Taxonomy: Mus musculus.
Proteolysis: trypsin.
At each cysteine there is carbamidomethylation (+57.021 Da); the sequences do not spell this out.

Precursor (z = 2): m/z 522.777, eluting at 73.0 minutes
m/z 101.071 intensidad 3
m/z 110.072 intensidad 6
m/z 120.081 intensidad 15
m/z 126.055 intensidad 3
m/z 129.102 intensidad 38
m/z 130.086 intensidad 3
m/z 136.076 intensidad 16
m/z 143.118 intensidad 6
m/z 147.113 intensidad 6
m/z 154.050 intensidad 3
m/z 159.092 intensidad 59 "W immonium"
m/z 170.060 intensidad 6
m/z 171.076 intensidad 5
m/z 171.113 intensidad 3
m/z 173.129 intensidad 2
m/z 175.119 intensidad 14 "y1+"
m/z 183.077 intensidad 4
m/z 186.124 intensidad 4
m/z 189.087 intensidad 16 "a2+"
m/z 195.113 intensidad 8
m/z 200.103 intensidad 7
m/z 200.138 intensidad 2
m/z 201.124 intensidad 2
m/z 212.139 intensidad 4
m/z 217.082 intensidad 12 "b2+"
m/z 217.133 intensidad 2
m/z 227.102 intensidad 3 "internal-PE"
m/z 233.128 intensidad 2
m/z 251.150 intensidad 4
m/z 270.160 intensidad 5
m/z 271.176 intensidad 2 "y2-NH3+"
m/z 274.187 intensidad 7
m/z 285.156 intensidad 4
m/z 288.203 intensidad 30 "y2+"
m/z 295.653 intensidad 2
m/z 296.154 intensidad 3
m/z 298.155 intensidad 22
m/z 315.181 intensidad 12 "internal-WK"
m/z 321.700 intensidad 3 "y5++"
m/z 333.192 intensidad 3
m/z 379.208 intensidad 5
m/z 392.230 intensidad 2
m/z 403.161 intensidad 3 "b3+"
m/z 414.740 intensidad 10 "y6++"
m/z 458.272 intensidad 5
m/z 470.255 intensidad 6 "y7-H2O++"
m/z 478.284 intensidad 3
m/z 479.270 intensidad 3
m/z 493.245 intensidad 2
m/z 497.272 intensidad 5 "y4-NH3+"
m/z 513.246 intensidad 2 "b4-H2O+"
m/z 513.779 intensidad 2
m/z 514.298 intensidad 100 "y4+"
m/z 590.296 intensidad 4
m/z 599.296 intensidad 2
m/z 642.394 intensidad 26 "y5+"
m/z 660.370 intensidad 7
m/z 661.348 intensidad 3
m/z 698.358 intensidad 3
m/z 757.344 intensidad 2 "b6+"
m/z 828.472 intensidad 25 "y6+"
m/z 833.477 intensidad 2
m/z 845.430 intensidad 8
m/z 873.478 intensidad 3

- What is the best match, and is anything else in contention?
  SEWKPEIR, probability 99%

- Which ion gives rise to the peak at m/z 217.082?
  Ion: b2+. m/z: 217.082. Corresponds to the first 2 residues (SE), charge 1+.

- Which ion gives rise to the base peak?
  The peak at m/z 514.298 is y4+: the last 4 residues (PEIR), charge 1+.

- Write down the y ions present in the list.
  y1, y2, y4, y5 and y6.

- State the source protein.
  Neural cell adhesion molecule 1 (Ncam1, P13595), residues 644 to 651.